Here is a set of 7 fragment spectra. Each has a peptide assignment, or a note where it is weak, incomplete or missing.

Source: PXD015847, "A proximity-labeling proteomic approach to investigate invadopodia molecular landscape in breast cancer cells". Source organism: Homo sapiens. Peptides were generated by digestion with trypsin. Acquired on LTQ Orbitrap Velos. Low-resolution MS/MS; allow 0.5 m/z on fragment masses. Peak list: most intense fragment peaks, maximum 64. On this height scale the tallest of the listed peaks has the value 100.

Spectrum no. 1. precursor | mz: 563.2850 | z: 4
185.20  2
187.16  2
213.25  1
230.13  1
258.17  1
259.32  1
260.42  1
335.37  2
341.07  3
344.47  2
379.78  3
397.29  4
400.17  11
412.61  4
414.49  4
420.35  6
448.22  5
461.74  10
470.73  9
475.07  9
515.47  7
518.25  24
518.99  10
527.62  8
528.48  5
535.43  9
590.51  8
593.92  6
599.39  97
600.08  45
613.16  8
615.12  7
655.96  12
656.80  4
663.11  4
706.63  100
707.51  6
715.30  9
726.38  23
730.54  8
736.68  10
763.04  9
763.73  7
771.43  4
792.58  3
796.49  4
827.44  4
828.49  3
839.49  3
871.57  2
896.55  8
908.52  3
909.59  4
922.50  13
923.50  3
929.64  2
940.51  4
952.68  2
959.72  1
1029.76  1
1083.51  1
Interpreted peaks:
730.54 y6
827.44 y7
414.49 y7++
599.39 y11++
655.96 y12++
706.63 y13++
763.04 y14++
726.38 b6
839.49 b7
420.35 b7++
940.51 b8
470.73 b8++
922.50 b8-H2O
461.74 b8-H2O++
400.17 y11+++ or b4-H3PO4
Leading candidate: RSS[+79.9663]SDLITLPATTPPC[+57.0215]PTKK [long shot, 30%]; RS[+79.9663]SSDLITLPATTPPC[+57.0215]PTKK [long shot, 30%]; RSSS[+79.9663]DLITLPATTPPC[+57.0215]PTKK [long shot, 30%]
The doubt is over which residue is modified.
From protein: SH3 and PX domain-containing protein 2A (SH3PXD2A, Q5TCZ1)

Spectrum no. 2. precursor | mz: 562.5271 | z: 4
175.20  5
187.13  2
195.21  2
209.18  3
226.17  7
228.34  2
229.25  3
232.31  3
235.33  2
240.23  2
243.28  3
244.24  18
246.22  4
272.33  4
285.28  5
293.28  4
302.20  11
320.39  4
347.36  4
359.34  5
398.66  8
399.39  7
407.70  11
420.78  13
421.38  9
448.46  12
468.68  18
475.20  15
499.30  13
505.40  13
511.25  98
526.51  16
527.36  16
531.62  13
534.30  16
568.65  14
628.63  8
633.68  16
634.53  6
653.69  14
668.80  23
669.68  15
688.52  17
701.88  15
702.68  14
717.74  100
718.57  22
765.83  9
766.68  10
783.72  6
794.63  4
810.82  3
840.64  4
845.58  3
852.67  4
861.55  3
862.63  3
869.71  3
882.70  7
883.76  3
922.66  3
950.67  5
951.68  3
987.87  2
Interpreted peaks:
950.67 y9
568.65 y11++
633.68 y12++
717.74 y14++
765.83 y15++
511.25 y15+++
187.13 b2
407.70 b8++
810.82 b16++
226.17 b3-H2O
244.24 b5++ or b3
Leading candidate: [+27.9949]-ASGDKETPPAEGEGHEAPIAKK [likely, 65%]; AS[+27.9949]GDKETPPAEGEGHEAPIAKK [long shot, 20%]
The doubt is over which residue is modified.
From protein: SH3 and PX domain-containing protein 2A (SH3PXD2A, Q5TCZ1)

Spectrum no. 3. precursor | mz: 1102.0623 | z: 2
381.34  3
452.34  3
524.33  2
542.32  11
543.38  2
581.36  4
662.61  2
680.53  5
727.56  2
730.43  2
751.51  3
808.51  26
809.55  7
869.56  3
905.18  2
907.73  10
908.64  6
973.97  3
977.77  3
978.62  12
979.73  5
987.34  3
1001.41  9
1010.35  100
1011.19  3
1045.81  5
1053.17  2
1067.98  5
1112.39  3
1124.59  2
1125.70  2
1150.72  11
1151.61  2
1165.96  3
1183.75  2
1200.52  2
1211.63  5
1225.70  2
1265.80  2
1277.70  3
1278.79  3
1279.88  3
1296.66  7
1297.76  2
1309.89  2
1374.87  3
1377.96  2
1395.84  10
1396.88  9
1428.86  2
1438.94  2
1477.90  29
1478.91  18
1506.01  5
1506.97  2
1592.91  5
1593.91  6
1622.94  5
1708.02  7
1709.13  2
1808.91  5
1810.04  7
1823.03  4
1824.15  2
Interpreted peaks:
381.34 y3
452.34 y4
581.36 y5
680.53 y6
751.51 y7
808.51 y8
907.73 y9
978.62 y10
1150.72 y12
1477.90 y15
1592.91 y16
1708.02 y17
1808.91 y18
905.18 y18++
1010.35 y20++
1045.81 y21++
1124.59 b11
1225.70 b12
1296.66 b13
1395.84 b14
1622.94 b17
1823.03 b19
1278.79 b13-H2O
1506.01 b16-H2O
809.55 y8 13C
908.64 y9 13C
979.73 y10 13C
1125.70 b11 13C
1151.61 y12 13C
1297.76 b13 13C
1396.88 b14 13C
1478.91 y15 13C
1506.97 b16-H2O 13C
1593.91 y16 13C
1709.13 y17 13C
1810.04 y18 13C
1824.15 b19 13C
Leading candidate: LAPITS[+27.9949]DPTEATAVGAVEASFK [toss-up, 55%]; LAPIT[+27.9949]SDPTEATAVGAVEASFK [long shot, 30%]
The doubt is over which residue is modified.
From protein: Pyruvate kinase PKM (PKM, P14618)

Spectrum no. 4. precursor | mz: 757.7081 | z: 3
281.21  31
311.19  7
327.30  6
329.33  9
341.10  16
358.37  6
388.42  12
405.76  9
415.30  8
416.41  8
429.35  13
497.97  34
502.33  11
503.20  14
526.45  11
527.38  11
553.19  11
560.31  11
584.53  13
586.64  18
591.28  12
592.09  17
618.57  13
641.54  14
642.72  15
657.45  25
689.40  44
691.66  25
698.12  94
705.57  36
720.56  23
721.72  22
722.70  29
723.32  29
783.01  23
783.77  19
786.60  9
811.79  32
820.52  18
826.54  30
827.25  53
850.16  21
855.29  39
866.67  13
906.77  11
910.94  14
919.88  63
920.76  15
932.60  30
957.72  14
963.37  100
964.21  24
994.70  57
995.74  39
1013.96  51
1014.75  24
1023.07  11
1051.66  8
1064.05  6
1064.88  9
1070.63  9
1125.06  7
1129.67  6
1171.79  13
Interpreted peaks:
388.42 y3
503.20 y4
560.31 y5
405.76 y7++
994.70 y9
497.97 y9++
783.01 y15++
826.54 y16++
919.88 y17++
963.37 y18++
1013.96 y19++
1064.05 y20++
995.74 y9 13C
Leading candidate: SGTTSE[+57.0215]SGALSLEPSHIGDLQK [long shot, 35%]; SGTTSESGALSLE[+57.0215]PSHIGDLQK [long shot, 30%]
The doubt is over which residue is modified.

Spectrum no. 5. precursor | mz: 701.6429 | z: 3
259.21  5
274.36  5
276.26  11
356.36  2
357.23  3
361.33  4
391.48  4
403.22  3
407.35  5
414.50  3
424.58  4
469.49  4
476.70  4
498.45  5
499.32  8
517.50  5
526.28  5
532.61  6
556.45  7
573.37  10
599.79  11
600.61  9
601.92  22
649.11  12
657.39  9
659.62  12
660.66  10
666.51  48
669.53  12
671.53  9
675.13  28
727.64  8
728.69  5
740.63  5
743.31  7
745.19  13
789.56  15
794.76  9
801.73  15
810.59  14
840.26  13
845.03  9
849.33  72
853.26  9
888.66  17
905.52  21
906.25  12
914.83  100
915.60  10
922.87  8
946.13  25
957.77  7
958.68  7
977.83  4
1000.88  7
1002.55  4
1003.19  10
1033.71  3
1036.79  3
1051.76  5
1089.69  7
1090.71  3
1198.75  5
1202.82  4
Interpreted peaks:
403.22 y3
517.50 y4
259.21 y4++
407.35 y6++
1002.55 y16++
357.23 b3
914.83 b15++
499.32 y4-H2O
573.37 y10-H3PO4++
745.19 b13-H3PO4++
801.73 b14-H3PO4++
Leading candidate: VQEDKEMGMEIS[+79.9663]ENQKK [long shot, 35%]; AEAAAAAGGTGLGAGASYGS[+79.9663]AADR [long shot, 25%]; AEAAAAAGGTGLGAGAS[+79.9663]YGSAADR [long shot, 10%]

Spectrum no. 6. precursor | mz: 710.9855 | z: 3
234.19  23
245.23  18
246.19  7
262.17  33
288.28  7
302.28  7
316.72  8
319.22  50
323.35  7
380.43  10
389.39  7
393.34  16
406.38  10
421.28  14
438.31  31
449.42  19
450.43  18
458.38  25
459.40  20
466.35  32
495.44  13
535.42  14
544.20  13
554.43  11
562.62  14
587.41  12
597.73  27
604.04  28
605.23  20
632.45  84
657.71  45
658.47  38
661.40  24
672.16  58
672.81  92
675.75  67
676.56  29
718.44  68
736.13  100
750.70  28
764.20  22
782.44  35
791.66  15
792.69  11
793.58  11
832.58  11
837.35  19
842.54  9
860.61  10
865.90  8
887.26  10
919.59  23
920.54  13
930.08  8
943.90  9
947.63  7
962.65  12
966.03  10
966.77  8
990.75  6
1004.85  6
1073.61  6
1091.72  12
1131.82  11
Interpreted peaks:
262.17 y2
319.22 y3
535.42 y5
632.45 y6
316.72 y6++
832.58 y8
919.59 y9
990.75 y10
1091.72 y11
764.20 y15++
389.39 b3
718.44 b6
750.70 b14++
842.54 b16++
245.23 y2-NH3
302.28 y3-NH3
1073.61 y11-H2O
920.54 y9 13C
Leading candidate: [+57.0215]-SEDSELPPQTASEAPSEGSR [toss-up, 55%]; SE[+57.0215]DSELPPQTASEAPSEGSR [long shot, 10%]; SED[+57.0215]SELPPQTASEAPSEGSR [long shot, 5%]
The doubt is over which residue is modified.

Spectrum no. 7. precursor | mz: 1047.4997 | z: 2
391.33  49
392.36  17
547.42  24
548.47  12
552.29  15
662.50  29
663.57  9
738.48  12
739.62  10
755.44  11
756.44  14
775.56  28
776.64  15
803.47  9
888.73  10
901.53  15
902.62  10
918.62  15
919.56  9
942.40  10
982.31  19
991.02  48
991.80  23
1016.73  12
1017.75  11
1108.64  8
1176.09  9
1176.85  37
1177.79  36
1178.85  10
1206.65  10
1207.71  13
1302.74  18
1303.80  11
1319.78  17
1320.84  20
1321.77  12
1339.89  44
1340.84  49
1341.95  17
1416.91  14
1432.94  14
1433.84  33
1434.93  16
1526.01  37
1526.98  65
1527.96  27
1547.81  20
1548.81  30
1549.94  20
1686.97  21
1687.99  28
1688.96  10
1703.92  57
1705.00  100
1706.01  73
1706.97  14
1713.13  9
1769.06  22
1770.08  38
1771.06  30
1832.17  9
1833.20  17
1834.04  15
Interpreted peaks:
391.33 y3
547.42 y5
662.50 y6
775.56 y7
888.73 y8
1016.73 y9
1176.85 y10
1339.89 y11
1526.01 y12
1769.06 y14
942.40 y15++
755.44 b6
918.62 b7
1206.65 b9
1319.78 b10
1432.94 b11
1547.81 b12
1703.92 b14
1832.17 b15
552.29 b5-NH3
738.48 b6-NH3
901.53 b7-NH3
1302.74 b10-NH3
1686.97 b14-NH3
392.36 y3 13C
663.57 y6 13C
776.64 y7 13C
902.62 b7-NH3 13C
919.56 b7 13C
1303.80 b10-NH3 13C
Leading candidate: NPNGWWYC[+57.0215]QILDGVKPF [near certain, 99%]
Explained intensity: 41%; Bonds covered: 12 of 16; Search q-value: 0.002; From protein: SH3 and PX domain-containing protein 2A (SH3PXD2A, Q5TCZ1)